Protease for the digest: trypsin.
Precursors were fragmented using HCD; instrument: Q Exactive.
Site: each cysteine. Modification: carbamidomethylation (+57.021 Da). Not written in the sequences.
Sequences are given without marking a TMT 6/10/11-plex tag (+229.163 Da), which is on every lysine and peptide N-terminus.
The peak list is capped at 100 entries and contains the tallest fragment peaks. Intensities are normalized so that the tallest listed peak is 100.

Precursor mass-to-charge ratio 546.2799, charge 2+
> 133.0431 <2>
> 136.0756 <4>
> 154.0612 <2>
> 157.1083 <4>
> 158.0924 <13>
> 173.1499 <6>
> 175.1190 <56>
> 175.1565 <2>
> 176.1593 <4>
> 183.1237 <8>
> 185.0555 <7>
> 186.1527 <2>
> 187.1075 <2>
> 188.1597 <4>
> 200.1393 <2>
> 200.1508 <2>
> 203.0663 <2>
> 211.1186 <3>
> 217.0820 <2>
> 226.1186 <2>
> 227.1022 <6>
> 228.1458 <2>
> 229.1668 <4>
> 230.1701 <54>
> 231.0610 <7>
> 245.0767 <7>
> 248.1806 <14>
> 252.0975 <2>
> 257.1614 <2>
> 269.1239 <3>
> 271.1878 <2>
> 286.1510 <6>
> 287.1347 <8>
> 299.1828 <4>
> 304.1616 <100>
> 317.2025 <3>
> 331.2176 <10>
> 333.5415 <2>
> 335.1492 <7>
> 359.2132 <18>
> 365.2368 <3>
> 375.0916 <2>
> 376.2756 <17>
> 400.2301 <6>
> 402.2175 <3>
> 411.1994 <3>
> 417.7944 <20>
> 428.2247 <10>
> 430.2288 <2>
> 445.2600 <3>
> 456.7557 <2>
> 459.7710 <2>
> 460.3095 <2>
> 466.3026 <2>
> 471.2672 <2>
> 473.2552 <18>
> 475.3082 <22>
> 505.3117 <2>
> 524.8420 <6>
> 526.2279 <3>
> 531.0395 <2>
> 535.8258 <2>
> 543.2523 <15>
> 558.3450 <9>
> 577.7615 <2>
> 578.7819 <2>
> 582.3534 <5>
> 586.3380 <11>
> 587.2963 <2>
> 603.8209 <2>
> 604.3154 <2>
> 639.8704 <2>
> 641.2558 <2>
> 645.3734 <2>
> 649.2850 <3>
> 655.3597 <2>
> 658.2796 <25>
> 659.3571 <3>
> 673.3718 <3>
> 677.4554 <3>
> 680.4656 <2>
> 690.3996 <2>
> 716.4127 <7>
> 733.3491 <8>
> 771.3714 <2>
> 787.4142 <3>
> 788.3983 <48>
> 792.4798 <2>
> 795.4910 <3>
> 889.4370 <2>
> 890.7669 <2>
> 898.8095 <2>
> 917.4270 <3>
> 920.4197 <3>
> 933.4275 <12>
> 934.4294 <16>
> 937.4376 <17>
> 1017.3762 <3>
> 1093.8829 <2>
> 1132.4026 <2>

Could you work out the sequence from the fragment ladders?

The precursor sits at m/z 546.2799 with charge 2+, so the neutral mass is 1090.545 Da.

From the C-terminus, the y series, with water plus one proton (19.018) as its origin:
y1 175.1190: +156.1012 = R
y2 304.1616: +129.0426 = E
y(n) 733.3491: +429.1875 = a gap, left open
From the final y ion to the full peptide (MH+): 358.20 = E with the terminal +229.16

b series read N-terminus first; origin at a proton (1.007):
b1 359.2132: +358.2059 = E with the terminal +229.16
b2 473.2552: +114.0420 = N
b3 586.3380: +113.0828 = L/I
b4 673.3718: +87.0338 = S
b5 788.3983: +115.0265 = D
From the final b ion to the whole peptide (MH+ minus water): 285.14 = possibly E + R, or V + W

With a calculated mass of 1090.546 Da, ENLSDER is the matched peptide. The masses do not tell L from I, so that choice is not read from the ladders.

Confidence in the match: fairly high
Annotation: {"157.1083": "y1-H2O", "158.0924": "y1-NH3", "175.1190": "y1", "185.0555": "SD-H2O internal", "203.0663": "SD internal", "217.0820": "DE-CO internal", "230.1701": "intact tag", "245.0767": "DE internal", "286.1510": "y2-H2O", "287.1347": "y2-NH3", "304.1616": "y2", "331.2176": "a1", "359.2132": "b1", "445.2600": "a2", "473.2552": "b2", "558.3450": "a3", "586.3380": "b3", "645.3734": "a4", "655.3597": "b4-H2O", "673.3718": "b4", "733.3491": "y6", "771.3714": "b5-NH3", "788.3983": "b5"}